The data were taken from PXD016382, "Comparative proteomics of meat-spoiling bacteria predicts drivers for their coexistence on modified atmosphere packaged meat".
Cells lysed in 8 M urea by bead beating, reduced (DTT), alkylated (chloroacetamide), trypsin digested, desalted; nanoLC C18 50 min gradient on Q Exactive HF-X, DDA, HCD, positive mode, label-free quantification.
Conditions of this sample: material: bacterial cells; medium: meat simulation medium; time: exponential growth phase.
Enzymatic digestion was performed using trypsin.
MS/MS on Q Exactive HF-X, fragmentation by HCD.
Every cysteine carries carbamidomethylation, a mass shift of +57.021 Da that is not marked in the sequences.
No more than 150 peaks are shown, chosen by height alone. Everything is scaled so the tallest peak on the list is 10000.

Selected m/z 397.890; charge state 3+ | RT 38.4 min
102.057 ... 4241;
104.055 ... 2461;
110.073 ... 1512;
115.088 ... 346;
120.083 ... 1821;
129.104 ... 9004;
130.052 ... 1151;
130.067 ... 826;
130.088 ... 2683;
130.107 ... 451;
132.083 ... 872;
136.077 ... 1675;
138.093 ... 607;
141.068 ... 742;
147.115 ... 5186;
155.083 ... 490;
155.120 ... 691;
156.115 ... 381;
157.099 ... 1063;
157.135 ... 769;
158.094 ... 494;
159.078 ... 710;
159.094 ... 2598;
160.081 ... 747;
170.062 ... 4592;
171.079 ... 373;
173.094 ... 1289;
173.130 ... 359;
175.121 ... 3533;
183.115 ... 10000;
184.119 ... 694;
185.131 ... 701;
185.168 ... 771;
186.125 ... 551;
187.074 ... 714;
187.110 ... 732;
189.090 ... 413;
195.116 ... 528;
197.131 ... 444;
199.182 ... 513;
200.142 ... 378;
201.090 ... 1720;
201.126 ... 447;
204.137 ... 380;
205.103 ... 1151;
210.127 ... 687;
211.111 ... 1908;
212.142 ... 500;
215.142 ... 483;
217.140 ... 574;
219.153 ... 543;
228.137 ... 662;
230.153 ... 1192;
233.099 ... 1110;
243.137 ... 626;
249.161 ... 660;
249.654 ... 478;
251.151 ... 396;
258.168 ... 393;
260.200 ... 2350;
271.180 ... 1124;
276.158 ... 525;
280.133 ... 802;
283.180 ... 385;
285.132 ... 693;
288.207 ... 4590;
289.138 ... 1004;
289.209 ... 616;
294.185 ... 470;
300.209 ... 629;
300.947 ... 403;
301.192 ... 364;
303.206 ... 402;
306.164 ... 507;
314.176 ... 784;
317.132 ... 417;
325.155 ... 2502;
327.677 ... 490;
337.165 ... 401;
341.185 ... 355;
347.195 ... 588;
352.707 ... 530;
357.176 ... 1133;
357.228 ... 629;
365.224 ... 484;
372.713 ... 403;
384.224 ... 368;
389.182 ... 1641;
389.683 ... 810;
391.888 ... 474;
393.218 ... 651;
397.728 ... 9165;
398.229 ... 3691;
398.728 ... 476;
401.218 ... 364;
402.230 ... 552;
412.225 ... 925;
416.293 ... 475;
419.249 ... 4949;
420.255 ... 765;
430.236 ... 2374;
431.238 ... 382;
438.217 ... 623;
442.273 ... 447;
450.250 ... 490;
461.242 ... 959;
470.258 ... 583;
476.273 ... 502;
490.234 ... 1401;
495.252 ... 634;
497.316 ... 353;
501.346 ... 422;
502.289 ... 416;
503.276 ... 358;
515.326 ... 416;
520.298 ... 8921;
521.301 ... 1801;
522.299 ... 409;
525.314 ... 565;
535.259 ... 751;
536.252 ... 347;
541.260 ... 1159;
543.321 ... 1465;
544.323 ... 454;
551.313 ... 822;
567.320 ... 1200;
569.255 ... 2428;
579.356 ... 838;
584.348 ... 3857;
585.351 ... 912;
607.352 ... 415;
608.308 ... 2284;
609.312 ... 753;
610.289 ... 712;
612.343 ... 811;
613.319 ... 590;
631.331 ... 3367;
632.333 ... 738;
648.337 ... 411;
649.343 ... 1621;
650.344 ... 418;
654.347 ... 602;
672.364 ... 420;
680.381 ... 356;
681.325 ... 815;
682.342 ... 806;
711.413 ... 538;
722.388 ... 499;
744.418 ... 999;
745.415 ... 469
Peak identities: 102.057 [immonium E], 104.055 [immonium M], 158.094 [y1-NH3], 175.121 [y1], 210.127 [y3²⁺], 212.142 [b2-H2O], 230.153 [b2], 271.180 [y2-NH3], 283.180 [b3-H2O], 288.207 [y2], 289.209 [y2 iso1], 301.192 [b3], 314.176 [internal AEL], 327.677 [b6-H2O²⁺], 372.713 [y6-H2O²⁺], 391.888 [parent-H2O³⁺], 412.225 [b4-H2O], 419.249 [y3], 420.255 [y3 iso1], 430.236 [b4], 431.238 [b4 iso1], 442.273 [internal KAEL], 502.289 [y4-H2O], 503.276 [y4-NH3], 515.326 [a5], 520.298 [y4], 521.301 [y4 iso1], 525.314 [b5-H2O], 543.321 [b5], 544.323 [b5 iso1], 631.331 [y5-H2O], 632.333 [y5-H2O iso1], 649.343 [y5], 650.344 [y5 iso1], 672.364 [b6], 744.418 [y6-H2O], 745.415 [y6-H2O iso1]
Candidate: TKAELETMIR [0.98]
Mods: none
Elemental formula: C50H90N14O17S
Backbone bonds with an ion: 8 of 9
Observed mass: 1190.648 Da
Order not shown by the fragments: T1-K2